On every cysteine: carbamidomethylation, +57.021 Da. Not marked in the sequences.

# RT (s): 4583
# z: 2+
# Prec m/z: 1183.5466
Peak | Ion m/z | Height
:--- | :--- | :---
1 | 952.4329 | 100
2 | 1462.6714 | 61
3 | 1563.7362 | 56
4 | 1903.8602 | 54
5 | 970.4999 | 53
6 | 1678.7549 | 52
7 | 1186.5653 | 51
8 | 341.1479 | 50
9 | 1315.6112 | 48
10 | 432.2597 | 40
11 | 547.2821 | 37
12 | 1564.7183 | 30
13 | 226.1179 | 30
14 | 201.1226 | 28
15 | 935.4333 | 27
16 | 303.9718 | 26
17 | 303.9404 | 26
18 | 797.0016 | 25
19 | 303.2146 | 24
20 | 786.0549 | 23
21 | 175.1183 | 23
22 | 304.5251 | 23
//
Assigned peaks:
175.1183 → y1
303.2146 → y2
432.2597 → y3
547.2821 → y4
970.4999 → y7
1186.5653 → y9
1315.6112 → y10
1462.6714 → y11
1563.7362 → y12
1678.7549 → y13
1903.8602 → y15
952.4329 → y15++
201.1226 → b2
226.1179 → internal PQ
Ranked matches:
1) ISFDPQDTFESEFYLDEKR - 0.99
Calculated monoisotopic mass: 2365.0750 Da
Precursor error: +1.5 ppm
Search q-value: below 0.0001
Stretches of unproven order: I1-S2, F3-D4, P5-Q6, S11-E12, F13-L15

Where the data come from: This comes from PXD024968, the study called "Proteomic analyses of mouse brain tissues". Sample from Mus musculus. Proteins were proteolysed with trypsin. The instrument was Q Exactive HF, and the fragmentation method was HCD.